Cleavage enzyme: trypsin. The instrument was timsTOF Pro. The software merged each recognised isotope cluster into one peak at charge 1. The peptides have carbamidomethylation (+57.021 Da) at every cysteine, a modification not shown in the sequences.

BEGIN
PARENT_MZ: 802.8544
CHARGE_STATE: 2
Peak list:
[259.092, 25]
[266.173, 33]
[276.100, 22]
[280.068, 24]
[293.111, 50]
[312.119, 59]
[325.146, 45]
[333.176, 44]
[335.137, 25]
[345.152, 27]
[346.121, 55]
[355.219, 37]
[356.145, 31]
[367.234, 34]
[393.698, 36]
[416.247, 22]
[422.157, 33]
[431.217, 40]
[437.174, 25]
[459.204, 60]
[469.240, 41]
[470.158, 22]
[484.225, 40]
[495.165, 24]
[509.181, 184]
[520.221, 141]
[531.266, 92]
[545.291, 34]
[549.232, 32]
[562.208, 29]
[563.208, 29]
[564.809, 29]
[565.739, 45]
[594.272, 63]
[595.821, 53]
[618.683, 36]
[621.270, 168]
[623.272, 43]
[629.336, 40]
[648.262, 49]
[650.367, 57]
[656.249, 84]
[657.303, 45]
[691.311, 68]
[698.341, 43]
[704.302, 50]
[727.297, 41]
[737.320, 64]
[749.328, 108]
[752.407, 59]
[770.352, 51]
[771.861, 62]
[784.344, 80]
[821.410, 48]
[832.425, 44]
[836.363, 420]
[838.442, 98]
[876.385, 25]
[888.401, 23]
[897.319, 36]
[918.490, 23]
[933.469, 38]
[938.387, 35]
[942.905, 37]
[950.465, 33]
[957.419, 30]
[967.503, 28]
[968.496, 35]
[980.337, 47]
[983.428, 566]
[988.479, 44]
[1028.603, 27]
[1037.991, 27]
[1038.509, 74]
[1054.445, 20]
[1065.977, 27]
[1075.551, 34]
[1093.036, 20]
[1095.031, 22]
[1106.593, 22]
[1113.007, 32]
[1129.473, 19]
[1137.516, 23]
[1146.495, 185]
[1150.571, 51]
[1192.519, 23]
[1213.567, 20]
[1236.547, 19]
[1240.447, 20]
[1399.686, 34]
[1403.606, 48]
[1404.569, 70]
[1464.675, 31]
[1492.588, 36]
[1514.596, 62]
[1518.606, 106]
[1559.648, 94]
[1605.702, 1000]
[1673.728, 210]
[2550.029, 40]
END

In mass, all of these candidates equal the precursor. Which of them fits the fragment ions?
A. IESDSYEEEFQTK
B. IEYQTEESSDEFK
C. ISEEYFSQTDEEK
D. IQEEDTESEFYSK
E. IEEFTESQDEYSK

Result: C, ISEEYFSQTDEEK. The matched b and y ions number 0 for A, 0 for B, 8 for C, 0 for D and 2 for E.

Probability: 99%
What each peak is: 520.221 is y4, 621.270 is y5, 749.328 is y6, 836.363 is y7, 983.428 is y8, 1146.495 is y9, 1404.569 is y11, 459.204 is b4, 1129.473 is y9-17, 346.121 is int SEE, 422.157 is int EEY